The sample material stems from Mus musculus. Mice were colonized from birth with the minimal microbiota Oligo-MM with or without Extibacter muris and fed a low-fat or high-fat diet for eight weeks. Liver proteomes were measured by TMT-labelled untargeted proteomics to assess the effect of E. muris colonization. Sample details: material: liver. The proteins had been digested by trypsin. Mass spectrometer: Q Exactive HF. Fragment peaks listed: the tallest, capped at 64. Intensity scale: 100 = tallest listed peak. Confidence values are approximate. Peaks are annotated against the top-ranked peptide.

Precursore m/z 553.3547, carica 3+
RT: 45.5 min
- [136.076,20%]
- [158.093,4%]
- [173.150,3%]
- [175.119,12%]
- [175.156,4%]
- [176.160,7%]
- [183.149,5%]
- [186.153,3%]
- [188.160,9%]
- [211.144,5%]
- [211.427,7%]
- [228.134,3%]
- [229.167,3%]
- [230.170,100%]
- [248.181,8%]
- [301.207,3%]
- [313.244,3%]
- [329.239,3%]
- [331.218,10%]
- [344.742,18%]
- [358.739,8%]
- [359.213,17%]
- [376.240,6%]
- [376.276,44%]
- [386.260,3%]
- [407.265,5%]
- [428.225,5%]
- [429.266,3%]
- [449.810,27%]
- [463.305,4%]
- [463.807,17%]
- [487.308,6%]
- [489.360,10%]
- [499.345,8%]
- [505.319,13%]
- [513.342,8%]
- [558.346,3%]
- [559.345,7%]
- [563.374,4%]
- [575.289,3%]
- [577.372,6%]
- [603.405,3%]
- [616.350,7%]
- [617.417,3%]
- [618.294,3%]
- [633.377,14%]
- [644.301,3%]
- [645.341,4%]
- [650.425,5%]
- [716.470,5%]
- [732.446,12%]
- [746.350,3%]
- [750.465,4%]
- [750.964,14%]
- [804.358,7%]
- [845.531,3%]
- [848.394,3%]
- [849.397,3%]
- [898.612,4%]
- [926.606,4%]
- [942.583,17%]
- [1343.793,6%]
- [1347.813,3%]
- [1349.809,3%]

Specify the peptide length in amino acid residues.
Its length is 8 residues.

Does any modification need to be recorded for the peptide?
Yes. Reportable: a TMT 6/10/11-plex tag on the N-terminus, a TMT 6/10/11-plex tag on K2 and a TMT 6/10/11-plex tag on K8.

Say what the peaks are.
230.170: tag ion | 376.276: y1 | 463.807: b4^2 | 942.583: y6 | 359.213: b1 | 633.377: y3 | 505.319: y2 | 732.446: y4 | 331.218: a1 | 358.739: b2^2 | 513.342: b5^2 | 616.350: y3-17 | 487.308: y2-18 | 577.372: b6^2 | 407.265: b3^2 | 716.470: b2 | 650.425: y7^2 | 898.612: a4 | 926.606: b4 | 845.531: y5

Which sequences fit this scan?
(tmt)-EK(tmt)PLVQEK(tmt)
Estimated probability: 99%

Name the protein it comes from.
Zyxin (Zyx, Q62523), residues 313 to 320.

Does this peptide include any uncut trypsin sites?
No site was missed.

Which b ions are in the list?
b1, b2, b3, b4, b5 and b6.

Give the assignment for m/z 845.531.
m/z: 845.531 | Ion: y5 | Description: the last 5 residues (LVQEK), charge 1+